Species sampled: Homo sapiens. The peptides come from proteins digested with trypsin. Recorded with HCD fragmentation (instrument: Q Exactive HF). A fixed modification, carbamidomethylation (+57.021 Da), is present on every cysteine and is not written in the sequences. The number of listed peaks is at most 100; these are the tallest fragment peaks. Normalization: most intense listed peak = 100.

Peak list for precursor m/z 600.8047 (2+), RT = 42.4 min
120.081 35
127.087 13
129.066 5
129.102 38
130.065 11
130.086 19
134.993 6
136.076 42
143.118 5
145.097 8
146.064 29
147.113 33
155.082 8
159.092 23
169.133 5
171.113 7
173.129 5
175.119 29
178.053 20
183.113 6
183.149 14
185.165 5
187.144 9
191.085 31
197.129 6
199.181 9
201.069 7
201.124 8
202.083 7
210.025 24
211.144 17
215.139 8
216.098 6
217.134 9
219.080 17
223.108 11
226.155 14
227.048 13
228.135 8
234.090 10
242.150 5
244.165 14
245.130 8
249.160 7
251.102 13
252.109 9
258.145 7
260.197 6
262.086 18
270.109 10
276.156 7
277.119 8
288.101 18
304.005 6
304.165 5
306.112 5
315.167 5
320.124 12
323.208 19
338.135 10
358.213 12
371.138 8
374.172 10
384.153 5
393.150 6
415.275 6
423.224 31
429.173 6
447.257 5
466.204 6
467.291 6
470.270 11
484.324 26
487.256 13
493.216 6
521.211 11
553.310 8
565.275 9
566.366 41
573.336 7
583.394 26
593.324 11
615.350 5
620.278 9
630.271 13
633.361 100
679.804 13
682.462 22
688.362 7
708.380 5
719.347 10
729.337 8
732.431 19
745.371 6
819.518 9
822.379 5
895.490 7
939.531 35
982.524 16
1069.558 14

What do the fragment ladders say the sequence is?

The precursor m/z of 600.8047 at charge 2+ translates to a neutral mass of 1199.595 Da.

Stepping through the y ions from the C-terminus, beginning from water plus a proton (19.018):
y1 147.113: +128.095 = K
y2 276.156: +129.043 = E
y3 423.224: +147.068 = F
y5 633.361: +210.137 = a gap that may be L/I + P (this step gives no order)
y6 732.431: +99.070 = V
y7 895.490: +163.059 = Y
y8 982.524: +87.034 = S
y9 1069.558: +87.034 = S
Beyond the last y ion, up to the whole peptide (MH+): 131.04 = M

Reading the b ions from the N-terminus, with a proton (1.007) as the start:
b2 219.080: +218.073 = a gap that may be A + M(+15.99), or M + S (this step gives no order)
b3 306.112: +87.032 = S

Reading, N- to C-terminus: MSSYV{210.137}FEK (unresolved stretches are given as masses).

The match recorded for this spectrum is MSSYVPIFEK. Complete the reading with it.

PI weighs 210.137, for the gap of 210.137.
The whole peptide comes to 1199.590 Da, against 1199.595 measured.

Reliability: almost certain
Peak identities: 120.081 imm(F); 129.102 y1-H2O; 130.086 y1-NH3; 136.076 imm(Y); 147.113 y1; 191.085 a2; 201.069 b2-H2O; 219.080 b2; 258.145 y2-H2O; 276.156 y2; 288.101 b3-H2O; 306.112 b3; 320.124 int SSY-H2O; 338.135 int SSY; 358.213 int PIF; 423.224 y3; 487.256 int PIFE; 615.350 y5-H2O; 633.361 y5; 732.431 y6; 895.490 y7; 982.524 y8; 1069.558 y9